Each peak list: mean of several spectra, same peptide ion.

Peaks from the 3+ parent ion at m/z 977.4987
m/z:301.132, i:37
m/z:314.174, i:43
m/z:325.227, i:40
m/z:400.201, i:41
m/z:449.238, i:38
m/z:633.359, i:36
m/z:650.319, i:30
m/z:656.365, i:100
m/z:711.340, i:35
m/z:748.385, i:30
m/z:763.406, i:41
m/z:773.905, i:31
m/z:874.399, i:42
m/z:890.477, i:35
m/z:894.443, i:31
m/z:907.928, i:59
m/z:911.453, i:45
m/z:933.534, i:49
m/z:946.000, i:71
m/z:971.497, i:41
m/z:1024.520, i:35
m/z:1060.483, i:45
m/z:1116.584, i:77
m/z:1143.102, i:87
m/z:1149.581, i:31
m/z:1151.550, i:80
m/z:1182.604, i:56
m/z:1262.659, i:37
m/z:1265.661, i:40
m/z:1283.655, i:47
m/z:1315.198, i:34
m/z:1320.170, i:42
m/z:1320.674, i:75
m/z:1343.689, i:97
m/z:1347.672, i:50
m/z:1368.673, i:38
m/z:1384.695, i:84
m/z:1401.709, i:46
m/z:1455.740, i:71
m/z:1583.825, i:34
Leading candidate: KYDGSVLMEQPVKATTGTLYDLASNTK (prob. 99%)
Formula: C128H208N32O44S; Theoretical neutral mass: 2929.4743 Da; Backbone bonds with an ion: 16 of 26; Order taken from the database: G4-V6, E9-Q10, P11-V12, G17-L19, L22-A23, S24-K27
Assigned peaks: {"325.227": "int PVK", "449.238": "y_4", "633.359": "y_6", "650.319": "b_6", "748.385": "y_7", "763.406": "b_7", "773.905": "b_14^2+", "890.477": "y_17^2+", "894.443": "b_8", "911.453": "y_8", "946.000": "y_18-NH3^2+", "971.497": "precursor-H2O^3+", "1149.581": "b_21^2+", "1151.550": "b_10", "1182.604": "y_11", "1262.659": "y_24^2+", "1265.661": "y_12-H2O", "1283.655": "y_12", "1320.170": "y_25^2+", "1320.674": "y_25^2+ isotope", "1347.672": "b_12", "1384.695": "y_13", "1401.709": "y_26^2+", "1455.740": "y_14", "1583.825": "y_15"}

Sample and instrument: Biological source: Escherichia coli. Fragmentation method: HCD.